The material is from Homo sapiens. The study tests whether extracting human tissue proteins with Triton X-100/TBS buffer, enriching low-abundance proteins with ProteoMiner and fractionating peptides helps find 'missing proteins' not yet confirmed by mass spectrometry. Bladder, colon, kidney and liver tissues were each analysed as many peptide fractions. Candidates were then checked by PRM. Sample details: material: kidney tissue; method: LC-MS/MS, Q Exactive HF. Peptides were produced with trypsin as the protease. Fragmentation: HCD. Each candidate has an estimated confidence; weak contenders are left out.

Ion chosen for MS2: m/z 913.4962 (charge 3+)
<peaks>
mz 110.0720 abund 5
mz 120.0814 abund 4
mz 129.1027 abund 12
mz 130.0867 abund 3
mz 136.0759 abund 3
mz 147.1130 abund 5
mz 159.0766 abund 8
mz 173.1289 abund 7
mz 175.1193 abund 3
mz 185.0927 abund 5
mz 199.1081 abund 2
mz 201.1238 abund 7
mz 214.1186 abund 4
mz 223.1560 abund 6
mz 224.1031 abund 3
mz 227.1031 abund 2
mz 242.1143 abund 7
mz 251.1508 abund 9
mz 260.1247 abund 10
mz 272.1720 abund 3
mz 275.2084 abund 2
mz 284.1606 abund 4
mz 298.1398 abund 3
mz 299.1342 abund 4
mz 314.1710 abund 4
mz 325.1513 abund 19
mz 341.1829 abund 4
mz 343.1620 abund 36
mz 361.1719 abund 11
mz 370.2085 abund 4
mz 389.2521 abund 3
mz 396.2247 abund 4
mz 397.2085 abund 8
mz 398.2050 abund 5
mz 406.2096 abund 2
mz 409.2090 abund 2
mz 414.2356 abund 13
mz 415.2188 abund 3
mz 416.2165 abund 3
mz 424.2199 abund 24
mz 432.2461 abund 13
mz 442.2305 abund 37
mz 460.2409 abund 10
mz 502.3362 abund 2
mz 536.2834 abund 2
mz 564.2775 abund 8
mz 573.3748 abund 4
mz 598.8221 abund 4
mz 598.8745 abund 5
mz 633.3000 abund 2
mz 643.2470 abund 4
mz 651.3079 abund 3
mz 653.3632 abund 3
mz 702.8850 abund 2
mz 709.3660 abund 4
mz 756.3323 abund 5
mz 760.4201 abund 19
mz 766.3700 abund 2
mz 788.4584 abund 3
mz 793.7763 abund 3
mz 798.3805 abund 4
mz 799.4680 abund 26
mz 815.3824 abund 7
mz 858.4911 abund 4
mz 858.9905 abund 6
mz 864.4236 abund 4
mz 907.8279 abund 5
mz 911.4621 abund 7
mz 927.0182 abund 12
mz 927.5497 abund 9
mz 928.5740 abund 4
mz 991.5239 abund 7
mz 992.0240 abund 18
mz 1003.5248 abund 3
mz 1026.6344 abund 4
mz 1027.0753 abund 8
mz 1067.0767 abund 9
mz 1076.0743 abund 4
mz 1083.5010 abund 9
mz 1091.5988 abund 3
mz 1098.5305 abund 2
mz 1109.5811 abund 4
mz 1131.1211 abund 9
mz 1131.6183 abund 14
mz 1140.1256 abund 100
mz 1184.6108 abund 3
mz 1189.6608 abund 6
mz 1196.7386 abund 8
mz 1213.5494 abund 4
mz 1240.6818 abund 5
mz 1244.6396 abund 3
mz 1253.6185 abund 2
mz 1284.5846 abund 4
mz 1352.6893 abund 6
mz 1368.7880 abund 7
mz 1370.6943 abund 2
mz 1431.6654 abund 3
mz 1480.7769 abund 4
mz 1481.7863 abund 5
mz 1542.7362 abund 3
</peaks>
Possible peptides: {"TGTTVPESIHSFIGDGLVKPEALNKK": 0.99}
Mods: none | Formula: C122H200N32O39 | Error: +0.6 ppm | Intensity explained: 61% | Source protein: Serine/threonine-protein kinase mTOR (MTOR, P42345) | Organism: Homo sapiens | Neutral mass: 2737.467 Da | Order taken from the database: T1-G2, S8-I9, S11-I13, G14-D15, G16-L17, V18-K19, P20-E21
Fragment assignments: y1 +K (147.1130); y2 +K (275.2084); y3 +N (389.2521); y4 +L (502.3362); y5 +A (573.3748); y7 +PE (799.4680); y9 +VK (1026.6344); y11 +GL (1196.7386); y11++ (598.8745); y13 +GD (1368.7880); y16++ +SFI (858.4911); y17++ +H (927.0182); y19++ +SI (1027.0753); y20++ +E (1091.5988); y21++ +P (1140.1256); y22++ +V (1189.6608); b2 +TG (159.0766); b3 +T (260.1247); b4 +T (361.1719); b5 +V (460.2409); b13 (1370.6943); b15 +GD (1542.7362); y1-H2O (129.1027); y1-NH3 (130.0867); y21-H2O++ (1131.1211); y21-NH3++ (1131.6183); b3-H2O (242.1143); b4-H2O (343.1620); b5-H2O (442.2305); b13-H2O (1352.6893); a5 (432.2461); precursor-NH3+++ (907.8279); int. TV-CO (173.1289); int. PE-CO (199.1081); int. TV (201.1238); int. IH-CO (223.1560); int. PE (227.1031); int. IH (251.1508); int. PEA (298.1398); int. EAL (314.1710); int. PESIH (564.2775); int. PESIHS (651.3079); int. PEALNK (653.3632); imm(H) (110.0720); imm(F) (120.0814); y16++ iso1 (858.9905)